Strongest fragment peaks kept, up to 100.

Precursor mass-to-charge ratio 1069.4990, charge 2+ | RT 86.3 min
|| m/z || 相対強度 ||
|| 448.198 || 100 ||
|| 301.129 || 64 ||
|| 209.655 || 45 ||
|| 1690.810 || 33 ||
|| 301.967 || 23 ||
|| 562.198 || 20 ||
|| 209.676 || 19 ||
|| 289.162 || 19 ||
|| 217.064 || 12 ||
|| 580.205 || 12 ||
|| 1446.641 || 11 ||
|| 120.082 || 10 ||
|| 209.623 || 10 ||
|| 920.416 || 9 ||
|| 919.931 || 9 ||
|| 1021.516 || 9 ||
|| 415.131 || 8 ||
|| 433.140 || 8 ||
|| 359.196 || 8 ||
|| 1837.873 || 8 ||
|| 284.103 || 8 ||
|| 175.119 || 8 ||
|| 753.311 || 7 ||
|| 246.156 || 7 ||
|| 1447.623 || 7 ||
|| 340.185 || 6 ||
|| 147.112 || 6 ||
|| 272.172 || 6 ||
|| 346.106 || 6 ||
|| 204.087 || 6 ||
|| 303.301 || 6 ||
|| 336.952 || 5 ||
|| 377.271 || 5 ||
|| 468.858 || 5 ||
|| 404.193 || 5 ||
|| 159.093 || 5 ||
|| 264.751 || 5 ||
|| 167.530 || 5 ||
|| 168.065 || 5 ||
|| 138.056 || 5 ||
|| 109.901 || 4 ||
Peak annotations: 175.12 is y1 +R, 289.16 is y2 +N, 404.19 is y3 +D, 1690.81 is y15, 1837.87 is y16 +F, 301.13 is b2 +YH, 448.20 is b3 +F, 120.08 is immonium F
Candidate sequences: {"YHFPFLETNGNVTVDDNR": "90%"}
PTMs: none | Formula: C95H136N26O31 | Monoisotopic mass: 2136.9865 Da | Cleavages seen: 5 of 17 | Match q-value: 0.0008 | Observed mass: 2136.983 Da

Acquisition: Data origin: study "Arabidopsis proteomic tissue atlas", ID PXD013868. This one is from Arabidopsis thaliana. Sample conditions: strain: Columbia-0; genotype: wild type. Proteolysis: trypsin. Instrument: Q Exactive HF (fragmentation by HCD).